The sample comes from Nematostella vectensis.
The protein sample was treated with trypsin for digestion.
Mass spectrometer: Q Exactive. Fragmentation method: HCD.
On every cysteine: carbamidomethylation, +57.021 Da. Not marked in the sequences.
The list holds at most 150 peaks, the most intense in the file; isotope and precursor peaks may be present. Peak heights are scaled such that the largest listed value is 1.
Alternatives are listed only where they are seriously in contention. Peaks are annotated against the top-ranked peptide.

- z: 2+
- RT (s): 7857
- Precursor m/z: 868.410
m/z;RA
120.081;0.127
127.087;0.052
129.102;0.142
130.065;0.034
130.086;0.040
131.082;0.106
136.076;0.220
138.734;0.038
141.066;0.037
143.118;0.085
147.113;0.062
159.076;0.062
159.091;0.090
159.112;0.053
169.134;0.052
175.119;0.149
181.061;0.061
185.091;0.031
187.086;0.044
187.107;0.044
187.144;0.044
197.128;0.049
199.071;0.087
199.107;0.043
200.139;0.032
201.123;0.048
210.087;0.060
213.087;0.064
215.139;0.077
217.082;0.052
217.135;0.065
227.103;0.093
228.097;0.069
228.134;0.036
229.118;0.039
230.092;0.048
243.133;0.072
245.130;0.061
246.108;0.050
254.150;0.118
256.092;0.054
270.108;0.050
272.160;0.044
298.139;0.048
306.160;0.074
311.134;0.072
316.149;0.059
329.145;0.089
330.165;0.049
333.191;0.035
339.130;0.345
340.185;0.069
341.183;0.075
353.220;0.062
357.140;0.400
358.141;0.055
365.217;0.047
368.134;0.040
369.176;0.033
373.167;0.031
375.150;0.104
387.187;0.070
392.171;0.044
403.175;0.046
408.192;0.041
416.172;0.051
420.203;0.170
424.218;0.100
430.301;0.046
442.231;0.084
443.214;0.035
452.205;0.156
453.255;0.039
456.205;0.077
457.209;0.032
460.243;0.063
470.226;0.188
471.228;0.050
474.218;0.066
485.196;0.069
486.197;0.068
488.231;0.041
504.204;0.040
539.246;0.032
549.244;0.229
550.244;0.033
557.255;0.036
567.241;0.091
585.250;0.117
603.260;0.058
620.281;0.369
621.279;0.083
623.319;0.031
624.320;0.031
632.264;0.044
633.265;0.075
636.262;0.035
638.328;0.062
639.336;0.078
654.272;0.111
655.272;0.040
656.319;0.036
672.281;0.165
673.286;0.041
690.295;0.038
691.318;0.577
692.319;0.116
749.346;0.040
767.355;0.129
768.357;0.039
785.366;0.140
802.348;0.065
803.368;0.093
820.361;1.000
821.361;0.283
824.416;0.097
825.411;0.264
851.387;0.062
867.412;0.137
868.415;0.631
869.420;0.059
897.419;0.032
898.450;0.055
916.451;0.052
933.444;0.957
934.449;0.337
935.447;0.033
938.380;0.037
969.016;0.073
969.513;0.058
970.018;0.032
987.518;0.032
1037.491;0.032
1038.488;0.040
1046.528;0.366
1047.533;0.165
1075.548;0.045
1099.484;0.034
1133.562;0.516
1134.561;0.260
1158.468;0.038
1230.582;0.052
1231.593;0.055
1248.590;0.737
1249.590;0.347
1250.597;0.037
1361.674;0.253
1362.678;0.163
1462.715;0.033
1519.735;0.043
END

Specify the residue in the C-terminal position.
R (arginine).

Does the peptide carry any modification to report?
None.

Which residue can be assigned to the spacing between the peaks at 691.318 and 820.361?
The gap equals 129.043 and corresponds to glutamate (E), which has a residue mass of 129.043.

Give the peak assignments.
int GT-CO = 131.082; int GT-H2O = 141.066; int GT = 159.076; y1 = 175.119; int TL-CO = 187.144; int TL-H2O = 197.128; b2-H2O = 199.071; int SL = 201.123; int TL = 215.139; b2 = 217.082; int LD = 229.118; int IE = 243.133; a3 = 246.108; int GTL-H2O = 254.150; b3-H2O = 256.092; int GTL = 272.160; int LDS-H2O = 298.139; y2 = 306.160; int LDS = 316.149; int TLD = 330.165; b4-H2O = 357.140; b4-H2O+i = 358.141; b4 = 375.150; int GTLD = 387.187; y3-NH3 = 403.175; y3 = 420.203; b5-H2O = 470.226; b5-H2O+i = 471.228; b5 = 488.231; y4 = 549.244; y4+i = 550.244; b6-H2O = 585.250; b6 = 603.260; y5 = 620.281; y5+i = 621.279; b7-H2O = 672.281; b7-H2O+i = 673.286; b7 = 690.295; y6 = 691.318; y6+i = 692.319; b8-H2O = 785.366; y7-H2O = 802.348; b8 = 803.368; y7 = 820.361; y7+i = 821.361; p²⁺ = 868.415; b9-H2O = 898.450; b9 = 916.451; y8 = 933.444; y8+i = 934.449; y8+2i = 935.447; y9 = 1046.528; y9+i = 1047.533; y10 = 1133.562; y10+i = 1134.561; y11-H2O = 1230.582; y11-H2O+i = 1231.593; y11 = 1248.590; y11+i = 1249.590; y11+2i = 1250.597; y12 = 1361.674; y12+i = 1362.678; y13 = 1462.715; y14 = 1519.735

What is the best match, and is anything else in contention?
ESGTLDSLIEAAENMR
How sure: very strong